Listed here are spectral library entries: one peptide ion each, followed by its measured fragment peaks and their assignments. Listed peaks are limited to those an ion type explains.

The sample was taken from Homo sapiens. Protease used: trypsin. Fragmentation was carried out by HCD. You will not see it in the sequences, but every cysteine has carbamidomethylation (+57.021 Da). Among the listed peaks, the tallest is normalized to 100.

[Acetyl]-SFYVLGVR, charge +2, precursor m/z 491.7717
102.055 ... 17 = a1+, 112.087 ... 3 = immonium R-NH3, 120.081 ... 51 = immonium F, 129.102 ... 11 = int(GV-CO), 136.076 ... 35 = immonium Y, 157.097 ... 4 = int(GV), 158.093 ... 10 = y1-NH3+, 171.113 ... 3 = int(LG), 175.119 ... 28 = y1+, 185.165 ... 5 = int(VL-CO),
213.159 ... 4 = int(VL), 235.144 ... 14 = int(YV-CO), 249.123 ... 100 = a2+, 257.161 ... 5 = y2-NH3+, 259.108 ... 13 = b2-H2O+, 263.139 ... 8 = int(YV), 270.181 ... 6 = int(VLG), 274.187 ... 3 = y2+, 277.118 ... 32 = b2+, 283.145 ... 6 = int(FY-CO),
311.139 ... 3 = int(FY), 314.182 ... 14 = y3-NH3+, 331.208 ... 17 = y3+, 422.172 ... 2 = b3-H2O+, 427.267 ... 12 = y4-NH3+, 433.244 ... 2 = int(YVLG), 440.183 ... 3 = b3+, 444.293 ... 42 = y4+, 526.336 ... 3 = y5-NH3+, 543.362 ... 52 = y5+,
689.402 ... 3 = y6-NH3+, 706.425 ... 79 = y6+, 853.494 ... 3 = y7+
Match probability: 0.99